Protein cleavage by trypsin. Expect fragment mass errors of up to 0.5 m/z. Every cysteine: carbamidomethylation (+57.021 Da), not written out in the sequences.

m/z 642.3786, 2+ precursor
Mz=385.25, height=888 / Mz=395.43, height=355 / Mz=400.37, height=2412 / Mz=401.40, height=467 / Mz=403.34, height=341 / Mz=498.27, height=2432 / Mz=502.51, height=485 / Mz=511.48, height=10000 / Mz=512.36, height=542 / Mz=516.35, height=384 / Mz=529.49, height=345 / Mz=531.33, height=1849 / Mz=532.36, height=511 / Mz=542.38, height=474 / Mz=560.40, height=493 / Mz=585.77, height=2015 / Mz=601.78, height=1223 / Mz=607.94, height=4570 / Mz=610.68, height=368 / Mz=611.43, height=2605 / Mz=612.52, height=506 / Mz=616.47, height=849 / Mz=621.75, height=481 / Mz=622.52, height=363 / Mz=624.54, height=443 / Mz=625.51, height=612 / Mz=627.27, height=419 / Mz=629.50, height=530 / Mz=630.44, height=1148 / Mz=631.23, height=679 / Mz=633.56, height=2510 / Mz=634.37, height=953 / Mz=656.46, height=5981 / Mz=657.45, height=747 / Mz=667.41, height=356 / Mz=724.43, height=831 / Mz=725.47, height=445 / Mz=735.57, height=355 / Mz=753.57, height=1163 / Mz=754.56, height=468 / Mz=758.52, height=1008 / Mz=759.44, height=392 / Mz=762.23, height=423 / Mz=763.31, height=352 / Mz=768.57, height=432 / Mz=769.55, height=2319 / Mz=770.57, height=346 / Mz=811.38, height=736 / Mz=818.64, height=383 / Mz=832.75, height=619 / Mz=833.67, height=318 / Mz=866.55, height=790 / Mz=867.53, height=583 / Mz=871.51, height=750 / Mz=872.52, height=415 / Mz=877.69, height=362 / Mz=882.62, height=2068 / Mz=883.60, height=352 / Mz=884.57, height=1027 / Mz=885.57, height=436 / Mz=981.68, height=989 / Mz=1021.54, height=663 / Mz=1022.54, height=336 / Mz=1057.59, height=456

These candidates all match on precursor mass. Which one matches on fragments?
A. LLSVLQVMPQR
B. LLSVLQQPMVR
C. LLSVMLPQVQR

A, sequence LLSVLQVMPQR. The matched b and y ions number 11 for A, 7 for B and 9 for C.

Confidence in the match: 99%
Assigned peaks:
395.43  b4-H2O
400.37  y3
401.40  y3 M+1
531.33  y4
532.36  y4 M+1
630.44  y5
633.56  precursor-H2O++
735.57  b7-H2O
753.57  b7
754.56  b7 M+1
758.52  y6
759.44  y6 M+1
866.55  b8-H2O
871.51  y7
872.52  y7 M+1
884.57  b8
885.57  b8 M+1
981.68  b9
1057.59  y9